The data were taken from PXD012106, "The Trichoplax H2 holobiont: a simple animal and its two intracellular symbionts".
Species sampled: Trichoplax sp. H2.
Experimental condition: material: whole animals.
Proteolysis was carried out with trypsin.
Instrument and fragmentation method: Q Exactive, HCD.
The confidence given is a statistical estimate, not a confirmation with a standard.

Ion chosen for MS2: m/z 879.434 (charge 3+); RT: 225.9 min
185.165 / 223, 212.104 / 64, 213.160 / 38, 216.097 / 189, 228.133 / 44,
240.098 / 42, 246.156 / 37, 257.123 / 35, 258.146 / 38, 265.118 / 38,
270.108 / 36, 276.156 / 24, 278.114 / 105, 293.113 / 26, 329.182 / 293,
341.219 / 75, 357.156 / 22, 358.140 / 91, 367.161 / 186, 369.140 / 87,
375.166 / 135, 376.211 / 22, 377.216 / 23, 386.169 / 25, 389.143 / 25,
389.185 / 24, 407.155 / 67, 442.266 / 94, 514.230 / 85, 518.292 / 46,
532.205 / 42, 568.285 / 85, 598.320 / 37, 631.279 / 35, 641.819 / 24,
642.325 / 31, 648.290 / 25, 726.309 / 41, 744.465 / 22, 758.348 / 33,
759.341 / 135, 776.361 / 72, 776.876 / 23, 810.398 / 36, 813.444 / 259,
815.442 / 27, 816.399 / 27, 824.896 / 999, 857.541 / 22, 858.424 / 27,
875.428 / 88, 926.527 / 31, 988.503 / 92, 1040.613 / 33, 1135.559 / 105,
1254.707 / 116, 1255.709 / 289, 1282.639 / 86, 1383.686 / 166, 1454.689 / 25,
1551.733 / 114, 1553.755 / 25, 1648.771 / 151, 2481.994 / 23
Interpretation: IVQQEYNIPPGDFPDINEYKEK
Certainty: 99%
Other candidates: none close
Molecular formula: C120H178N28O39 | Monoisotopic mass: 2635.2806 Da | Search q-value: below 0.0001
Identified fragments: a(2) (185.165) | b(2) (213.160) | internal-VQ (228.133) | internal-QQ (257.123) | y(2)-18 (258.146) | internal-EY-28 (265.118) | internal-PGD (270.108) | y(2) (276.156) | internal-YN (278.114) | internal-EY (293.113) | b(3) (341.219) | internal-PPGD (367.161) | internal-QQE (386.169) | internal-EYN-18 (389.143) | internal-EYN (407.155) | internal-PPGDF (514.230) | y(9)^2 (568.285) | b(5) (598.320) | y(10)^2 (641.819) | y(10)^2+i (642.325) | y(13)^2 (776.361) | y(6) (810.398) | y(14)^2 (824.896) | b(7) (875.428) | b(8) (988.503) | y(9) (1135.559) | y(10) (1282.639) | y(12) (1454.689) | y(13) (1551.733) | y(14) (1648.771)